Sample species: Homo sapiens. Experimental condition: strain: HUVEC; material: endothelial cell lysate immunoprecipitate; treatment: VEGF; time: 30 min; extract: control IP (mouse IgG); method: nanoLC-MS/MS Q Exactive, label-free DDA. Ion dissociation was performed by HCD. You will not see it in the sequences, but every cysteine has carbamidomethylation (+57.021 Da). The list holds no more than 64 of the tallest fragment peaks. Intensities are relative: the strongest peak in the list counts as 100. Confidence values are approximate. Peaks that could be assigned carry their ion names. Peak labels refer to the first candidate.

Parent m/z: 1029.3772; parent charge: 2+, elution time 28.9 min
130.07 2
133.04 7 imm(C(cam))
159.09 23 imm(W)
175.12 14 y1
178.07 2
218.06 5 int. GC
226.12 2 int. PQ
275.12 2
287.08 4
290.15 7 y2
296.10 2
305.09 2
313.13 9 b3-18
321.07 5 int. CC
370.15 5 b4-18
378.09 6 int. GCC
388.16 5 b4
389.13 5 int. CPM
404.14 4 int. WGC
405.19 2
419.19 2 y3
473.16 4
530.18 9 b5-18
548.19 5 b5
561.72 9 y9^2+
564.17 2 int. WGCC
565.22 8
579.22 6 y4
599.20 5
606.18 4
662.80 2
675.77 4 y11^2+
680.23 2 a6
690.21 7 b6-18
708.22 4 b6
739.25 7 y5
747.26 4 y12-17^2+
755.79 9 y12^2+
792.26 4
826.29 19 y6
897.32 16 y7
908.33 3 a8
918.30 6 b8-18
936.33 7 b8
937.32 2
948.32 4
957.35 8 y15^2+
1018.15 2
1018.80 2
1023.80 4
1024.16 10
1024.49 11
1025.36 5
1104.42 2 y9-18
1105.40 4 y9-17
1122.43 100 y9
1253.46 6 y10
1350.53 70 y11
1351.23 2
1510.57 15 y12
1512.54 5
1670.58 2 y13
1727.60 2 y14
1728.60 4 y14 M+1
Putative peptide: GSWGCCPMPQASCCEDR
Probability: 0.99
Next best: none close
PTMs: only the fixed ones | Formula: C79H120N26O29S5 | Monoisotopic mass: 2056.7318 Da | Precursor error: +3.9 ppm | From protein: Progranulin (GRN, P28799) | Residues: 145-161 | Neutral mass: 2056.740 Da | Stretches of unproven order: G1-S2, P9-Q10